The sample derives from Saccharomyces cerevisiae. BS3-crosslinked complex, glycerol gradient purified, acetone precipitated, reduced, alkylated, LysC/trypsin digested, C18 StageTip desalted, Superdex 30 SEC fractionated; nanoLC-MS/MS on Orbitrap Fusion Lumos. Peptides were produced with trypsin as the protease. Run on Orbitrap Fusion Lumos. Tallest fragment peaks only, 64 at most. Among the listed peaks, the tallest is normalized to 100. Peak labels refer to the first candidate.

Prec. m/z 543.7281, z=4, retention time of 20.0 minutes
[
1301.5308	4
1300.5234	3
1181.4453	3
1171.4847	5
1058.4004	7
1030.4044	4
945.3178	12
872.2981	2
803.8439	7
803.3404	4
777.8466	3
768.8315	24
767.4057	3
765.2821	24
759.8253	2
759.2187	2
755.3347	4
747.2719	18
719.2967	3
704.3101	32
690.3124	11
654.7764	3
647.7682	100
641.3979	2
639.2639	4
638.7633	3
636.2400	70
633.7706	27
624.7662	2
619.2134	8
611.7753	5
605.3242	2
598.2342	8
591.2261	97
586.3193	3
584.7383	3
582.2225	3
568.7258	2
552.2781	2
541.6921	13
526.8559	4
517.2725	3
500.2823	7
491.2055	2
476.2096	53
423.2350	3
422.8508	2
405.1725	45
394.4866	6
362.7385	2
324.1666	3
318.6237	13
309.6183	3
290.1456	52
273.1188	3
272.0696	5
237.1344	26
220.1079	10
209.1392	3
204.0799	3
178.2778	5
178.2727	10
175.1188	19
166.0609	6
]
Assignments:
mz,ion
175.1188,y1
209.1392,a2
237.1344,b2
273.1188,y2-NH3
290.1456,y2
309.6183,y5-H2O++
318.6237,y5++
324.1666,int. HK[Carboxymethyl]
394.4866,b9+++
405.1725,y3
423.2350,b3
476.2096,y4
552.2781,b4
582.2225,b9-H2O++
591.2261,b9++
619.2134,y5-NH3
636.2400,y5
638.7633,b10-H2O++
639.2639,b10-H2O++ iso1
647.7682,b10++
704.3101,b11++
747.2719,y6-H2O
759.8253,b12-H2O++
765.2821,y6
768.8315,b12++
1181.4453,b9
Suggested sequence: VHK[Carboxymethyl]EC[Carbamidomethyl]C[Carbamidomethyl]HGDLLEC[Carbamidomethyl]ADDR - 75%